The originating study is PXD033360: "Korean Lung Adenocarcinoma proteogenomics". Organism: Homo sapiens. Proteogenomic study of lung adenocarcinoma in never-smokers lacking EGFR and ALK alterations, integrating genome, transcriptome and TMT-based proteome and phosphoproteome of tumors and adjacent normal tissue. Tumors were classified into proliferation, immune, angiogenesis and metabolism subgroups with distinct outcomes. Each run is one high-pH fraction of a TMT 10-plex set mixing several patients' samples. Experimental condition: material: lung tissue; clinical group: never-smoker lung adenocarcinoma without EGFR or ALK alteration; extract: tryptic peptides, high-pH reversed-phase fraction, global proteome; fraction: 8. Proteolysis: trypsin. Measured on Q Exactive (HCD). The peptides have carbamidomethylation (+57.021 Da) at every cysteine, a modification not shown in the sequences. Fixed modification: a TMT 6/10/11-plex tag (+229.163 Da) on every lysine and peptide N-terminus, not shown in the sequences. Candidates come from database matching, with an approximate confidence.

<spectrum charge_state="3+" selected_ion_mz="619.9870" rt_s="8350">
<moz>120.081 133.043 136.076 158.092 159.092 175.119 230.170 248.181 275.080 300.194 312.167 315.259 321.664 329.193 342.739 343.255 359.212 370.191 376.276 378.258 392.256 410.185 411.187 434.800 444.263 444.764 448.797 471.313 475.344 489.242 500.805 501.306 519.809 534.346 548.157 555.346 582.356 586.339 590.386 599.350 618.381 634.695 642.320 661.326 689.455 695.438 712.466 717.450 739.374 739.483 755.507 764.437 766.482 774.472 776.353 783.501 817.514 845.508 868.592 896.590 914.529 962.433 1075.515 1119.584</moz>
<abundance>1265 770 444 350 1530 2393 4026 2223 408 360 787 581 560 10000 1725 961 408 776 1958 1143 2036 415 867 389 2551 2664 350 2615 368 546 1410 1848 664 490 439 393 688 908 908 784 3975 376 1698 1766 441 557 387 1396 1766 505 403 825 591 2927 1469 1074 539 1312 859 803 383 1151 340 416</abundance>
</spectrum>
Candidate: IQFVGACNPPTDPGR
Est. probability: 0.99
Modifications: only the fixed ones
Molecular formula: C78[13C]4H129N22[15N]O24S
Monoisotopic mass: 1856.9406 Da
Intensity explained: 52%
Bonds covered: 10 of 14
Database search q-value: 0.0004
From protein: Cytoplasmic dynein 1 heavy chain 1 (DYNC1H1, Q14204)
Taxon: Homo sapiens
Observed mass: 1856.939 Da
Stretches of unproven order: C7-N8, P10-D12, P13-G14
Peak labels:
175.119  y1
329.193  y3
642.320  y6
321.664  y6 2+
739.374  y7
370.191  y7 2+
343.255  b1
471.313  b2
618.381  b3
717.450  b4
774.472  b5
845.508  b6
1119.584  b8
158.092  y1-NH3
312.167  y3-NH3
315.259  a1
590.386  a3
689.455  a4
817.514  a6
275.080  int(CN)
411.187  int(PPTD)
120.081  Imm-F
133.043  Imm-C(cam)
230.170  cleaved tag